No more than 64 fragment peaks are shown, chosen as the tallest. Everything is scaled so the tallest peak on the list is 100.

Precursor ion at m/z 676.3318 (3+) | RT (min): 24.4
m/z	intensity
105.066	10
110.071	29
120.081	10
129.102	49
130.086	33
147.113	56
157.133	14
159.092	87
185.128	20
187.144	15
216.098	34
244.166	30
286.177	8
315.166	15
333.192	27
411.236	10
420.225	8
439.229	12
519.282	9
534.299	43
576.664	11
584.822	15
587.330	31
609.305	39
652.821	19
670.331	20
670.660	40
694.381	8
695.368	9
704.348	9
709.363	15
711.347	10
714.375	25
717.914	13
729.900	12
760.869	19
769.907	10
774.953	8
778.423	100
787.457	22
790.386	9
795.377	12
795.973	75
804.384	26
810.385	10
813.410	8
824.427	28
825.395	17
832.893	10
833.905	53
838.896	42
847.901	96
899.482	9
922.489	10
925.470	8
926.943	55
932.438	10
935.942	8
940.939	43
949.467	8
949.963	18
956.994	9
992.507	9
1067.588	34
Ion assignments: 147.113 y1 +K | 333.192 y2 +W | 420.225 y3 +S | 810.385 y7 | 833.905 y16^2 | 935.942 y18^2 +FG | 704.348 b8 | 609.305 b12^2 | 652.821 b13^2 +S | 709.363 b14^2 +I | 760.869 b15^2 +C | 804.384 b16^2 +S | 847.901 b17^2 +S | 940.939 b18^2 +W | 129.102 y1-H2O | 130.086 y1-NH3 | 926.943 y18-H2O^2 | 795.377 b16-H2O^2 | 838.896 b17-H2O^2 | 670.331 parent-H2O^3 | 670.660 parent-NH3^3 | 216.098 int ASG | 315.166 int SGGI | 120.081 immonium F | 159.092 immonium W
Best match: RFGAASGGIREDSICSSWK
Match probability: 0.99
Could also be: none close
Mods: none; Elemental formula: C86H135N27O28S; Error: +2.2 ppm; Matched intensity: 53%; Bonds covered: 10 of 18; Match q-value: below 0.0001; Source protein: ATP-grasp domain-containing protein (Amuc_0730, B2UQ32); Residues: 161-179; Organism: Akkermansia muciniphila; Measured neutral mass: 2025.974 Da; Order taken from the database: F2-G3, A4-G8, I9-D12

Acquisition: Organism(s): Akkermansia muciniphila ATCC BAA-835. Conditions of this sample: strain: MucT (ATCC BAA-835); material: cells; medium: basal medium; treatment: vehicle control; time: 21 h. Digestion protease: trypsin. Acquisition details: instrument Orbitrap Exploris 480, fragmentation HCD.